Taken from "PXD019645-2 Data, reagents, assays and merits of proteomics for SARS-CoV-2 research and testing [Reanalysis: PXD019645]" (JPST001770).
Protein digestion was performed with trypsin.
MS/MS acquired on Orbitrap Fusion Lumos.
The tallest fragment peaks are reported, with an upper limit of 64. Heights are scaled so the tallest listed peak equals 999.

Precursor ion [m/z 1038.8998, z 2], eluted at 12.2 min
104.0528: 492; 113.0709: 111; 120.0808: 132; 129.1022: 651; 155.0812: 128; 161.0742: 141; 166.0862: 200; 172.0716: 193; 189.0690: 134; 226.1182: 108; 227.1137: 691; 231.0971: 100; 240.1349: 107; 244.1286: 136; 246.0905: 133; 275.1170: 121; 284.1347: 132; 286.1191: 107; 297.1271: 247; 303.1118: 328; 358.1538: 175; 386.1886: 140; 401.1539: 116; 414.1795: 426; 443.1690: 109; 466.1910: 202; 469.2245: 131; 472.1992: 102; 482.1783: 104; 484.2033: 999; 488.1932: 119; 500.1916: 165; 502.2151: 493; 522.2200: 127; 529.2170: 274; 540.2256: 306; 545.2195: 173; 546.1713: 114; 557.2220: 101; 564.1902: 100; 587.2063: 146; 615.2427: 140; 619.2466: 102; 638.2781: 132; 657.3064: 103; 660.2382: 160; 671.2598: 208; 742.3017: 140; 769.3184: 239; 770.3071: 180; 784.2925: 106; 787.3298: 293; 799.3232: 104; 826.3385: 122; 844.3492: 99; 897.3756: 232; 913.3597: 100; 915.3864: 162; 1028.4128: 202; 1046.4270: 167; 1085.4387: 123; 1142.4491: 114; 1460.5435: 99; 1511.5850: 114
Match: EEKDPGMGAMGGM[Oxidation]GGGMGGGMF, 0.65; EEKDPGMGAMGGMGGGM[Oxidation]GGGMF, 0.20
The peaks do not settle the modification site.
Measured neutral mass: 2075.785 Da
Identified fragments, taking the likeliest candidate: Imm-M 104.05; Imm-F 120.08; y1 166.09; int GGG 172.07; a2 231.10; int GMG 246.09; y2 297.13; int GGGM 303.11; int PGMGA 414.18; b4-H2O 484.20; b4 502.22; int PGMGAM 545.22; b6-H2O 638.28; b7-H2O 769.32; b7 787.33; b8-H2O 826.34; b8 844.35; b9-H2O 897.38; b9 915.39; b10-H2O 1028.41; b10 1046.43; b11-H2O 1085.44; y18-CH4SO 1511.59